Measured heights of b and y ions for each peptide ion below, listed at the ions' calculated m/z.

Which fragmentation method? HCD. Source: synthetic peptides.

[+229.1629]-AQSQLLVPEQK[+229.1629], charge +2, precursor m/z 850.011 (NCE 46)
301.207 59 b1
376.276 21 y1
429.266 48 b2
504.334 18 y2
516.298 39 b3
633.377 6 y3
644.357 100 b4
730.430 31 y4
757.441 44 b5
829.498 2 y5
870.525 11 b6
969.593 1 b7

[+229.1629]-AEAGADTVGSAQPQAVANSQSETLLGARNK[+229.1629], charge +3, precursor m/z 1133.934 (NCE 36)
301.207 15 b1
376.276 15 y1
387.743 6 y5²⁺
430.250 28 b2
444.285 4 y6²⁺
490.319 6 y2
551.351 13 y8²⁺
558.308 16 b4
629.346 18 b5
659.388 6 y10²⁺
717.457 4 y4
723.417 4 y11²⁺
744.373 79 b6
766.933 13 y12²⁺
774.478 21 y5
823.955 7 y13²⁺
845.420 51 b7
859.473 15 y14²⁺
887.562 16 y6
909.008 12 y15²⁺
944.489 55 b8
1000.646 6 y7
1001.510 31 b9
1008.555 6 y17²⁺
1057.082 66 y18²⁺
1088.542 30 b10
1156.630 6 y20²⁺
1159.579 42 b11
1228.656 9 y22²⁺
1230.737 7 y9
1287.638 100 b12
1317.769 19 y10
1328.714 7 y24²⁺
1445.827 9 y11
1512.749 4 b14
1532.859 16 y12
1646.902 13 y13
1682.855 3 b16
1717.939 24 y14
1817.008 6 y15
1888.045 4 y16

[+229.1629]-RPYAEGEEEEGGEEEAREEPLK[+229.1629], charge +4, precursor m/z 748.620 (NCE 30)
293.710 12 y3²⁺
359.216 4 b4²⁺
376.276 15 y1
386.271 8 b1
423.737 38 b5²⁺
452.248 4 b6²⁺
489.360 4 y2
516.769 38 b7²⁺
536.322 100 y7²⁺
581.291 38 b8²⁺
586.413 69 y3
600.843 19 y8²⁺
645.812 50 b9²⁺
665.364 31 y9²⁺
710.333 58 b10²⁺
715.455 8 y4
716.661 8 b17³⁺
729.885 8 y10²⁺
738.844 19 b11²⁺
758.396 19 y11²⁺
759.675 8 b18³⁺
767.355 8 b12²⁺
786.907 85 y12²⁺
802.689 50 b19³⁺
831.876 31 b13²⁺
844.498 12 y5
846.467 4 b5
851.428 50 y13²⁺
896.397 15 b14²⁺
915.950 35 y14²⁺
960.918 46 b15²⁺
980.471 27 y15²⁺
996.437 4 b16²⁺
1032.531 8 b7
1044.992 4 y16²⁺
1073.503 19 y17²⁺
1074.488 15 b17²⁺
1161.574 4 b8

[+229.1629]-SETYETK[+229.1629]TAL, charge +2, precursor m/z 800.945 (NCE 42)
317.202 66 b1
446.245 100 b2
547.292 81 b3
649.356 41 b7²⁺
661.445 33 y4
699.879 28 b8²⁺
710.356 59 b4
735.398 21 b9²⁺
762.492 44 y5
839.398 98 b5
891.535 22 y6
940.446 37 b6
1054.598 15 y7
1155.646 13 y8
1284.688 10 y9

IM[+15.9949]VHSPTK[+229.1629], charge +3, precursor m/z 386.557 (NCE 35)
249.131 7 b4²⁺
261.127 14 b2
287.692 15 y3²⁺
331.208 1 y4²⁺
360.195 5 b3
376.276 67 y1
399.737 10 y5²⁺
449.271 1 y6²⁺
477.323 67 y2
497.254 5 b4
522.789 4 y7²⁺
574.376 100 y3
584.286 2 b5
661.408 53 y4
798.467 7 y5

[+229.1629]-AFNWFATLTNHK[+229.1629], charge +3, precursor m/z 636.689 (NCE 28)
257.171 67 y2²⁺
301.207 8 b1
314.192 46 y3²⁺
364.716 75 y4²⁺
376.276 100 y1
421.258 42 y5²⁺
471.782 46 y6²⁺
507.301 25 y7²⁺
513.335 96 y2
562.319 29 b3
580.835 8 y8²⁺
627.378 92 y3
728.425 96 y4
748.398 67 b4
766.896 21 b11²⁺
841.509 17 y5
895.466 21 b5
942.557 17 y6
966.503 29 b6
1013.594 12 y7
1067.551 25 b7
1180.635 8 b8
1281.683 4 b9

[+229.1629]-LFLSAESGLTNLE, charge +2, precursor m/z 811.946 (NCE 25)
148.060 14 y1
261.145 93 y2
343.254 11 b1
375.187 39 y3
476.235 46 y4
490.323 11 b2
589.319 4 y5
603.407 36 b3
646.341 4 y6
690.439 25 b4
733.373 11 y7
761.476 46 b5
890.518 82 b6
977.551 46 b7
1034.572 100 b8
1147.656 100 b9
1248.704 43 b10
1362.747 21 b11

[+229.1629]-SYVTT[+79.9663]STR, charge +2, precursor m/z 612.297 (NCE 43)
175.119 100 y1
276.167 12 y2
317.202 43 b1
363.199 18 y3
480.266 81 b2
579.334 57 b3
680.382 8 b4

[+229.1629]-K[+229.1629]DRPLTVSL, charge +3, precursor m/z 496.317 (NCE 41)
132.102 100 y1
219.134 81 y2
294.218 17 b1²⁺
351.731 75 b2²⁺
429.782 32 b3²⁺
478.308 10 b4²⁺
534.850 27 b5²⁺
585.374 62 b6²⁺
587.428 3 b1
629.387 5 y6
634.908 10 b7²⁺
702.455 24 b2
785.488 8 y7

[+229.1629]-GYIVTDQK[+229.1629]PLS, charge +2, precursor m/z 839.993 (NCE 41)
219.134 2 y2
287.192 40 b1
316.187 4 y3
450.255 100 b2
563.339 85 b3
662.407 48 b4
673.445 16 y4
682.403 17 b8²⁺
730.929 3 b9²⁺
763.455 16 b5
787.471 3 b10²⁺
801.503 18 y5
878.482 76 b6
916.530 5 y6
1006.541 21 b7
1017.578 9 y7
1116.646 4 y8
1229.730 2 y9

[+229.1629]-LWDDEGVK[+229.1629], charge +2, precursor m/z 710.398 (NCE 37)
343.254 100 b1
376.276 85 y1
475.344 16 y2
529.334 24 b2
532.366 62 y3
644.361 71 b3
661.408 68 y4
759.387 79 b4
776.435 55 y5
888.430 25 b5
891.462 32 y6
945.452 33 b6
1044.520 21 b7
1077.541 46 y7

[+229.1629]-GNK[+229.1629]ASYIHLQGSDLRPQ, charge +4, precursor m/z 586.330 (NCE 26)
147.076 11 y1
244.129 14 y2
400.230 2 y3
443.927 73 b8³⁺
450.730 4 y8²⁺
458.784 3 b5²⁺
481.622 38 b9³⁺
507.272 13 y9²⁺
513.314 48 y4
524.308 67 b10³⁺
540.316 20 b6²⁺
543.316 19 b11³⁺
572.326 16 b12³⁺
575.802 14 y10²⁺
596.858 81 b7²⁺
610.669 100 b13³⁺
628.341 4 y5
648.363 3 b14³⁺
665.388 49 b8²⁺
700.397 7 b15³⁺
715.373 6 y6
721.930 6 b9²⁺
732.748 3 b16³⁺
772.395 37 y7
900.453 23 y8
1013.537 8 y9

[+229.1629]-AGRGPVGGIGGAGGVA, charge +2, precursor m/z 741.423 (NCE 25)
189.123 2 y2
301.207 5 b1
303.166 1 y4
431.225 2 y6
488.246 4 y7
497.803 5 b9²⁺
514.330 4 b3
526.314 2 b10²⁺
554.825 3 b11²⁺
571.351 2 b4
590.343 17 b12²⁺
618.854 12 b13²⁺
647.365 36 b14²⁺
696.899 100 b15²⁺
715.373 4 y10
767.473 5 b6
824.494 1 b7
968.516 1 y13
994.600 3 b9
1051.621 1 b10
1108.642 1 b11
1179.680 1 b12
1181.639 2 y15
1293.723 1 b14